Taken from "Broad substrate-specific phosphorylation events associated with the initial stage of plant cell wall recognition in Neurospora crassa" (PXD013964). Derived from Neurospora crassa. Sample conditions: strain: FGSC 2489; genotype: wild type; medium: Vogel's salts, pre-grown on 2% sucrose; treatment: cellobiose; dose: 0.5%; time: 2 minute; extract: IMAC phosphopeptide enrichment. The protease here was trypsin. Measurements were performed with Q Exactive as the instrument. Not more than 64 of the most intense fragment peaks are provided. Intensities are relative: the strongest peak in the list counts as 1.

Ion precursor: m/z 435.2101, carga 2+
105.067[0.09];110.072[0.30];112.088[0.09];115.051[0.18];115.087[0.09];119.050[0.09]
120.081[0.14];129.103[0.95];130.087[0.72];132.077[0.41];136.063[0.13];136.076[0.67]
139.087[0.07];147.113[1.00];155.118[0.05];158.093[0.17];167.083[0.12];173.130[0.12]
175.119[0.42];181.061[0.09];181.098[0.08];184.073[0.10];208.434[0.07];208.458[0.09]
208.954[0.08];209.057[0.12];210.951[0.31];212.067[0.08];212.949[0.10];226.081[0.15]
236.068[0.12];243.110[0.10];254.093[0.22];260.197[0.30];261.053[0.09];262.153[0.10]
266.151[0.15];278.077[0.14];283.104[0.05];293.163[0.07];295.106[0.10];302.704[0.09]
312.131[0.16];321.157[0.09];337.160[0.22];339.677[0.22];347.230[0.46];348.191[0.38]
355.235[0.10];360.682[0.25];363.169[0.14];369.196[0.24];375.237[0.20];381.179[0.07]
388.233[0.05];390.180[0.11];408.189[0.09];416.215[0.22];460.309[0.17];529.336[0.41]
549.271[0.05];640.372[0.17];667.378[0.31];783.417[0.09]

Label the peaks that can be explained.
y1+ at 147.113, y1-H2O+ at 129.103, y1-NH3+ at 130.087, y3+ at 347.230, y5-H3PO4+ at 529.336, y2+ at 260.197, y4+ at 460.309, b3-H3PO4+ at 312.131, b2-NH3+ at 226.081, b2+ at 243.110

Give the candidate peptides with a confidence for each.
* NQS(ph)LSLK (very high, 99%)

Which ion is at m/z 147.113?
m/z 147.113: y1+, the last residue (K), charge 1+.

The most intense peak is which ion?
The peak at m/z 147.113 is y1+: the last residue (K), charge 1+.

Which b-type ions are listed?
b2.